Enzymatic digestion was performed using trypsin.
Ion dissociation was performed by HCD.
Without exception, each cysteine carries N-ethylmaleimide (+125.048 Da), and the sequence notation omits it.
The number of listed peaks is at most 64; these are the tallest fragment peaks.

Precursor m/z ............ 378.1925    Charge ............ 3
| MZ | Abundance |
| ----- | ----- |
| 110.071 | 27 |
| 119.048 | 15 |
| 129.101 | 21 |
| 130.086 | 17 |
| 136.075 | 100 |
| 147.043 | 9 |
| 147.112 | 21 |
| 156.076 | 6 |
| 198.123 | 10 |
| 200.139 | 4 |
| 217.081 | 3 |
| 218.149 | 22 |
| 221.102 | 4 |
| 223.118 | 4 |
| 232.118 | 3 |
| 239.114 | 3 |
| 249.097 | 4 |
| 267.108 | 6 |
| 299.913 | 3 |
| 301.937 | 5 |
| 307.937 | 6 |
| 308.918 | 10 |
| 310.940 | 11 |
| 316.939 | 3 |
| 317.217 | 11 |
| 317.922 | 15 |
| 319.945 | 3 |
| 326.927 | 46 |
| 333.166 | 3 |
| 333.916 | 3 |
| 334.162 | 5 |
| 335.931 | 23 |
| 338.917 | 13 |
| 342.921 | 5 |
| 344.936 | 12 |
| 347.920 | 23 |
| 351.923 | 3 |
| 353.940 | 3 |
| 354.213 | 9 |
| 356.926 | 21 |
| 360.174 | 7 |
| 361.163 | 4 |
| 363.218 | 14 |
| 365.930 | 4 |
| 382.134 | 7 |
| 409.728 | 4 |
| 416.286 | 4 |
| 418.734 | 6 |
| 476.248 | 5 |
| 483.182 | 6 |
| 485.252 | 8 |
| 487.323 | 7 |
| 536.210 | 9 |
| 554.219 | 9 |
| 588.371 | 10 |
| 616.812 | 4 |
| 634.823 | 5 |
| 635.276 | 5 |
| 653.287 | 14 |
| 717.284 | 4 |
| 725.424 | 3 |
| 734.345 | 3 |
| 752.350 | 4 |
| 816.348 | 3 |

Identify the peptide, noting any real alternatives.
YDEHTAVVAK (firm)

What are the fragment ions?
136.075 is immonium Y; 110.071 is immonium H; 218.149 is y(2); 147.112 is y(1); 129.101 is y(1)-H2O; 130.086 is y(1)-NH3; 363.218 is y(7)(2+); 317.217 is y(3); 588.371 is y(6); 354.213 is y(7)-H2O(2+); 485.252 is y(9)(2+); 487.323 is y(5); 382.134 is int(DEH); 418.734 is y(8)-H2O(2+); 267.108 is int(EH); 483.182 is int(DEHT); 476.248 is y(9)-H2O(2+); 249.097 is int(EH-H2O); 416.286 is y(4); 200.139 is y(2)-H2O; 717.284 is b(6); 221.102 is int(HT-H2O); 239.114 is int(HT); 816.348 is b(7); 725.424 is y(7)

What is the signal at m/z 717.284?
The ion at m/z 717.284 is b(6), corresponding to the first 6 residues (YDEHTA), charge 1+.

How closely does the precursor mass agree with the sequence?
Since the calculated m/z is 378.1926, the error works out to -0.3 ppm.